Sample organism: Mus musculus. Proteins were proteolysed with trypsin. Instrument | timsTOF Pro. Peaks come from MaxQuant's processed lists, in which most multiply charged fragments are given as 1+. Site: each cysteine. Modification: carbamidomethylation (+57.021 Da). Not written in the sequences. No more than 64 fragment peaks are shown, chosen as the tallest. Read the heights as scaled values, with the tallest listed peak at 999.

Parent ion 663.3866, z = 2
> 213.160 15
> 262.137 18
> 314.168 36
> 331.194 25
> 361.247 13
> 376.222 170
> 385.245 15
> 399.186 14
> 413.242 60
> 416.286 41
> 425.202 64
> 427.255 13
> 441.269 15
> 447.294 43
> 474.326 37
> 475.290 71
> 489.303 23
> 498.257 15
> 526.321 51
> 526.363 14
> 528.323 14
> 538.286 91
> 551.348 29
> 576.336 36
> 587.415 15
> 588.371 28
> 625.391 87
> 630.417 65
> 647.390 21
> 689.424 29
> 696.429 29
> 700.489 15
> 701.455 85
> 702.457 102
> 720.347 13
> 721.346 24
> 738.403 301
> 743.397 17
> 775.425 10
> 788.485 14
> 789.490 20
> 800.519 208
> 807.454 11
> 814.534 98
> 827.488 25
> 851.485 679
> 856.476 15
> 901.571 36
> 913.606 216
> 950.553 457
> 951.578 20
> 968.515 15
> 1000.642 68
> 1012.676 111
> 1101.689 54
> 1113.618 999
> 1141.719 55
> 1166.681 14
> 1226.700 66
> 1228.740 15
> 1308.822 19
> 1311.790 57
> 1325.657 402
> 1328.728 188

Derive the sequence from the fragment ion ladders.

The neutral mass of the precursor (m/z 663.3866, 2+) is 1324.759 Da.

In the y series, reading runs from the C-terminus and begins at water plus a proton (19.018):
y2 262.137: +243.119 = tentatively D + K, or G + W, or R + S, order unknown
y3 425.202: +163.065 = Y
y4 538.286: +113.084 = L/I
y(n) 738.403: +200.117 = tentatively L/I + S, or T + V, order unknown
y(n) 851.485: +113.082 = L/I
y(n) 950.553: +99.068 = V
y(n) 1113.618: +163.065 = Y
y(n) 1226.700: +113.082 = L/I
Beyond the last y ion, up to the whole peptide (MH+): 99.07 = V

Beginning at a proton (1.007), read the b ions from the N-terminus:
b2 213.160: +212.153 = tentatively L/I + V, order unknown
b3 376.222: +163.062 = Y
b4 475.290: +99.068 = V
b5 588.371: +113.081 = L/I
b(n) 788.485: +200.114 = tentatively L/I + S, or T + V, order unknown
b(n) 901.571: +113.086 = L/I
Difference between MH+ less water and the last b ion: 406.18 = an unresolved gap

The steps fix VLYVL<200.114>LY<243.119>, where a mass stands for residues that they leave open. L stands for leucine or isoleucine, which have the same mass.

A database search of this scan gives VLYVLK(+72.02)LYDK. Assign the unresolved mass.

200.114 Da is K(+72.02), whose residues add up to 200.116.
243.119 Da is DK, whose residues add up to 243.122.
Its calculated mass is 1324.764 Da, and the precursor gives 1324.759.

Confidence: 0.90
Fragment annotation:
262.137 y2
425.202 y3
538.286 y4
738.403 y5
851.485 y6
950.553 y7
1113.618 y8
1226.700 y9
213.160 b2
376.222 b3
475.290 b4
588.371 b5
788.485 b6
901.571 b7
447.294 a4
489.303 internal-LYVL
576.336 internal-YVLK(+72.02)